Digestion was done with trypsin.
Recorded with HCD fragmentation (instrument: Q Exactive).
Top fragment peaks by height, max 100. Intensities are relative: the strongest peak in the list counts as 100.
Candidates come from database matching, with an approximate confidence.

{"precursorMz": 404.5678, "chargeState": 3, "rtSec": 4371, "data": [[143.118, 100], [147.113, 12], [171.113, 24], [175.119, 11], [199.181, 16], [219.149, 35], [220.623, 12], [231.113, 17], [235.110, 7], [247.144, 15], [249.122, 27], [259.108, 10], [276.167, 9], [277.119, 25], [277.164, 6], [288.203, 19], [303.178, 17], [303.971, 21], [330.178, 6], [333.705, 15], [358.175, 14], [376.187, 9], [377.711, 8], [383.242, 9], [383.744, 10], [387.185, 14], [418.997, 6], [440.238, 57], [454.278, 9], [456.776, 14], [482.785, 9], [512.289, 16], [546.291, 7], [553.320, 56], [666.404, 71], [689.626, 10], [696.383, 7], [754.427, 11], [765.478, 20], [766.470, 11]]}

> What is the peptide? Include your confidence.
GLEFVLIHQR
Match probability: 0.99

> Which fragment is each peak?
y1: 175.119
y2: 303.178
y3: 440.238
y3++: 220.623
y4: 553.320
y4++: 277.164
y5: 666.404
y5++: 333.705
y6: 765.478
y6++: 383.242
y7++: 456.776
b2: 171.113
b5: 546.291
y8-H2O++: 512.289
a2: 143.118
internal FV-CO: 219.149
internal FV: 247.144
internal EF-CO: 249.122
internal EF-H2O: 259.108
internal EF: 277.119
internal EFV-H2O: 358.175
internal EFV: 376.187